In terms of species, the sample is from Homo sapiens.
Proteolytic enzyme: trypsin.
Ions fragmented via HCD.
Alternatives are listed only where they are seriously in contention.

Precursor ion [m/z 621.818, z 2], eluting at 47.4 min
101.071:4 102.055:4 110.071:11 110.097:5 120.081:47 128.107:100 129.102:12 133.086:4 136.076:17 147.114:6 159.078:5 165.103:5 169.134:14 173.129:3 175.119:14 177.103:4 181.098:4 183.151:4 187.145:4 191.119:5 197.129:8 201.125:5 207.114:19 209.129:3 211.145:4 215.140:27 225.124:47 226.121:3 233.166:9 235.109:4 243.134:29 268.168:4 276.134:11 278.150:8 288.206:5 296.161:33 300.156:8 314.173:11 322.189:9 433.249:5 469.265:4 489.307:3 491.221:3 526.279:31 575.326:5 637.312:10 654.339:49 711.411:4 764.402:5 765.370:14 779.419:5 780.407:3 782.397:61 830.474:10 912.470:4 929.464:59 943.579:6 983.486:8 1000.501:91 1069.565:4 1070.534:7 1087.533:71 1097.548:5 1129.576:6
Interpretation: (ac)-LSAFQQGFFR
Chance of being right: 99%
Elemental formula: C59H83N15O15
Monoisotopic mass: 1241.6193 Da
Share of listed intensity explained: 73%
Bonds covered: 8 of 9
Source protein: Potassium-transporting ATPase alpha chain 1 (ATP4A, P20648)
Residues: 953-962
Taxon: Homo sapiens
Precursor neutral mass: 1241.621 Da
Order taken from the database: G7-F8
Labelled peaks:
101.071 4 immonium Q
102.055 4 unknown
110.071 11 unknown
110.097 5 unknown
120.081 47 immonium F
128.107 100 a1
129.102 12 unknown
133.086 4 unknown
136.076 17 unknown
147.114 6 unknown
159.078 5 int(SA)
165.103 5 unknown
169.134 14 unknown
173.129 3 unknown
175.119 14 y1
177.103 4 unknown
181.098 4 unknown
183.151 4 unknown
187.145 4 unknown
191.119 5 unknown
197.129 8 unknown
201.125 5 unknown
207.114 19 unknown
209.129 3 unknown
211.145 4 unknown
215.140 27 a2
225.124 47 b2-H2O
226.121 3 unknown
233.166 9 unknown
235.109 4 unknown
243.134 29 b2
268.168 4 unknown
276.134 11 int(FQ)
278.150 8 unknown
288.206 5 unknown
296.161 33 b3-H2O
300.156 8 unknown
314.173 11 b3
322.189 9 y2
433.249 5 unknown
469.265 4 unknown
489.307 3 unknown
491.221 3 unknown
526.279 31 y4
575.326 5 unknown
637.312 10 y5-NH3
654.339 49 y5
711.411 4 unknown
764.402 5 unknown
765.370 14 y6-NH3
779.419 5 unknown
780.407 3 unknown
782.397 61 y6
830.474 10 unknown
912.470 4 unknown
929.464 59 y7
943.579 6 unknown
983.486 8 unknown
1000.501 91 y8
1069.565 4 unknown
1070.534 7 unknown
1087.533 71 y9
1097.548 5 unknown
1129.576 6 unknown